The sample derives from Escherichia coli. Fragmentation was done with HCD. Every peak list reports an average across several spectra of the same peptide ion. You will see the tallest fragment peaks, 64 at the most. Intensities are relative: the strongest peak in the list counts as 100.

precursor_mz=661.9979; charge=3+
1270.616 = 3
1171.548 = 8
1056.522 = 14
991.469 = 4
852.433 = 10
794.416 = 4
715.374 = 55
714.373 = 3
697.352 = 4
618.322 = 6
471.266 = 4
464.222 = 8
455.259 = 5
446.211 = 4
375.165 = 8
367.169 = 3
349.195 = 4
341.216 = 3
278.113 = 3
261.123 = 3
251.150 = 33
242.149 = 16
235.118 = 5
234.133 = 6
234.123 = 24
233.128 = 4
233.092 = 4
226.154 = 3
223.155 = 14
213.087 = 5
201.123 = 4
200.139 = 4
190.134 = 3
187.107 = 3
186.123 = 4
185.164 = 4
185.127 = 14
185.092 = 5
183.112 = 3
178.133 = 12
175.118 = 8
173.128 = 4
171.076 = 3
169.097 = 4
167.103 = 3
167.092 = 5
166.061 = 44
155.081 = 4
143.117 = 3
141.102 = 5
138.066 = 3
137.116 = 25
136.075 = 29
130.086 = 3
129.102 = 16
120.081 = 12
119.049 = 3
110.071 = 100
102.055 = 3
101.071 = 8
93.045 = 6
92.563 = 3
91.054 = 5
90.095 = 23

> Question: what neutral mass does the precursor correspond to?
It comes to 1982.972 Da, via (m/z − 1.00728) × 3.

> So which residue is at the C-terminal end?
Arginine, i.e. R.

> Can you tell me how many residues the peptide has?
The peptide is 17 residues long.

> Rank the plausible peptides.
1) IHPDK(+8)DVDGFHPYNVGR(+10) | very high

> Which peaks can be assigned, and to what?
110.071 (Imm-H) | 120.081 (Imm-F) | 136.075 (Imm-Y) | 185.092 (int. PD-CO) | 185.127 (y(1)) | 213.087 (int. PD) | 223.155 (a(2)) | 233.128 (int. PY-CO) | 235.118 (int. HP) | 242.149 (y(2)) | 251.150 (b(2)) | 261.123 (int. PY) | 278.113 (int. YN) | 341.216 (y(3)) | 349.195 (int. PDK(+8)) | 367.169 (int. DK(+8)D) | 375.165 (int. PYN) | 455.259 (y(4)) | 464.222 (int. PDK(+8)D) | 618.322 (y(5)) | 715.374 (y(6)) | 852.433 (y(7)) | 1056.522 (y(9)) | 1171.548 (y(10)) | 1270.616 (y(11))

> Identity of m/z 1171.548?
Ion: y(10). m/z: 1171.548. Corresponds to the last 10 residues (DGFHPYNVGR), charge 1+.

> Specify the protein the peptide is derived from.
Bifunctional protein FolD (folD, P24186), residues 114 to 130.